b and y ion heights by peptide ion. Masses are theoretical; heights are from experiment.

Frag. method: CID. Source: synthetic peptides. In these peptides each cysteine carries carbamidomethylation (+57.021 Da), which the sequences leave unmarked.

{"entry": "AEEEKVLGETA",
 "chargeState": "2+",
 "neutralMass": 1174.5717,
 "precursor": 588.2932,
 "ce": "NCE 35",
 "peaks": [[191.103, 19, "y2"], [201.087, 13, "b2"], [330.130, 5, "b3"], [359.211, 49, "y7^2"], [377.167, 17, "y4"], [400.213, 2, "b7^2"], [428.724, 1, "b8^2"], [459.172, 10, "b4"], [488.253, 5, "y9^2"], [490.251, 22, "y5"], [543.769, 76, "b10^2"], [552.775, 6, "y10^2"], [686.336, 16, "b6"], [717.414, 9, "y7"], [799.420, 100, "b7"], [846.457, 11, "y8"], [856.441, 8, "b8"], [975.499, 24, "y9"], [985.484, 45, "b9"]]}

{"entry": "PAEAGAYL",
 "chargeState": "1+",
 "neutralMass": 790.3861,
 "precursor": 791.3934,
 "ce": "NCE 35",
 "peaks": [[295.165, 2, "y2"], [298.140, 26, "b3"], [366.202, 3, "y3"], [369.177, 21, "b4"], [423.224, 2, "y4"], [426.198, 7, "b5"], [494.261, 11, "y5"], [497.235, 78, "b6"], [623.304, 17, "y6"], [660.299, 100, "b7"]]}

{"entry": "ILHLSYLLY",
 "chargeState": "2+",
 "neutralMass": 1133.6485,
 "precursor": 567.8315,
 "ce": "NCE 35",
 "peaks": [[182.081, 31, "y1"], [227.175, 3, "b2"], [239.163, 2, "b4^2"], [295.165, 34, "y2"], [364.234, 3, "b3"], [408.249, 3, "y3"], [420.753, 9, "b7^2"], [454.747, 10, "y7^2"], [477.318, 50, "b4"], [658.345, 1, "y5"], [727.414, 8, "b6"], [840.498, 78, "b7"], [953.582, 100, "b8"]]}

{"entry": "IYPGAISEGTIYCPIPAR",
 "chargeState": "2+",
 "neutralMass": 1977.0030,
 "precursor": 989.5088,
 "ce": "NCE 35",
 "peaks": [[343.209, 4, "y3"], [553.346, 5, "y5"], [615.350, 2, "b6"], [713.376, 10, "y6"], [831.425, 2, "b8"], [851.435, 100, "y16^2"], [876.440, 13, "y7"], [932.967, 2, "y17^2"], [1090.571, 2, "y9"], [1102.578, 4, "b11"], [1147.593, 7, "y10"], [1265.641, 4, "b12"], [1276.635, 3, "y11"], [1363.667, 8, "y12"], [1425.672, 2, "b13"], [1476.752, 2, "y13"], [1635.809, 5, "b15"], [1701.863, 1, "y16"]]}

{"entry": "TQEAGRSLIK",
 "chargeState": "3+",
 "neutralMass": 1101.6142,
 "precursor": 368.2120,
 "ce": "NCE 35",
 "peaks": [[147.113, 4, "y1"], [230.114, 20, "b2"], [230.660, 2, "y4^2"], [322.162, 1, "b6^2"], [337.221, 3, "y6^2"], [359.156, 6, "b3"], [373.281, 4, "y3"], [422.220, 2, "b8^2"], [437.261, 100, "y8^2"], [460.313, 1, "y4"], [478.762, 2, "b9^2"], [487.215, 2, "b5"], [501.291, 20, "y9^2"]]}

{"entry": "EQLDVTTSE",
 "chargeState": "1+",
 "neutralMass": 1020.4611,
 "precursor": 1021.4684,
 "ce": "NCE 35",
 "peaks": [[371.193, 2, "b3"], [437.188, 11, "y4"], [486.219, 10, "b4"], [536.256, 6, "y5"], [585.288, 58, "b5"], [651.283, 20, "y6"], [686.336, 55, "b6"], [764.367, 21, "y7"], [787.383, 76, "b7"], [874.415, 100, "b8"], [892.426, 2, "y8"]]}